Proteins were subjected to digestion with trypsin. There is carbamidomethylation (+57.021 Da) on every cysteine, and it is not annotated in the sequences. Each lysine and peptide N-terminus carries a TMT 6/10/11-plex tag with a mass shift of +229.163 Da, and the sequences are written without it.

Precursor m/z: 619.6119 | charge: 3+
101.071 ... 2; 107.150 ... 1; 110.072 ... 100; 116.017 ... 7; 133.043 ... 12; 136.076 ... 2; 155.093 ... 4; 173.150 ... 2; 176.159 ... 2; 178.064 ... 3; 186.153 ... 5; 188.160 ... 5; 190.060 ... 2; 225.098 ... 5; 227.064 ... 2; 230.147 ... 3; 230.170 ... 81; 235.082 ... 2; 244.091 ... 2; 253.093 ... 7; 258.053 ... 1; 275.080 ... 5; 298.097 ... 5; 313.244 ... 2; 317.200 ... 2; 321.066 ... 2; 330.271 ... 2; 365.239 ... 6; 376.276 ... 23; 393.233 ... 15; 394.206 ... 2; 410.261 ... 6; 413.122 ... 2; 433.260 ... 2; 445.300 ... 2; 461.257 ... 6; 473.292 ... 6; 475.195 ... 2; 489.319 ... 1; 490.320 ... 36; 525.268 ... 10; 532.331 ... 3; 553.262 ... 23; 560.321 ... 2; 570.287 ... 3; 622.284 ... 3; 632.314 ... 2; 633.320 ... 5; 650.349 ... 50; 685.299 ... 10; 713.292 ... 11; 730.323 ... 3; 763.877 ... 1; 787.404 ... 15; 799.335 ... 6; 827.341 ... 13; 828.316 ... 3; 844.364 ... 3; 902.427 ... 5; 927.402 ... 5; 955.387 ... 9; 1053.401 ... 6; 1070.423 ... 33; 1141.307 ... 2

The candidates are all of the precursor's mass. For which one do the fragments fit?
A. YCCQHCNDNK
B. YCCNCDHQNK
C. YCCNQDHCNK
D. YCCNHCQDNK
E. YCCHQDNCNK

Answer: C, YCCNQDHCNK. In terms of matched b and y ions, the counts are 5 for A, 6 for B, 12 for C, 6 for D and 6 for E.

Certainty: firm
Annotation:
imm(Q) 101.071
imm(H) 110.072
imm(C(cam)) 133.043
imm(Y) 136.076
internal DH-CO 225.098
whole tag 230.170
internal QD 244.091
internal DH 253.093
internal CN 275.080
internal HC 298.097
internal CC 321.066
a1 365.239
y1 376.276
b1 393.233
y4++ 394.206
internal DHC 413.122
y2-NH3 473.292
y2 490.320
a2 525.268
b2 553.262
y3-NH3 633.320
y3 650.349
a3 685.299
b3 713.292
y4 787.404
a4 799.335
b4 827.341
y5 902.427
a5 927.402
b5 955.387
b6-NH3 1053.401
b6 1070.423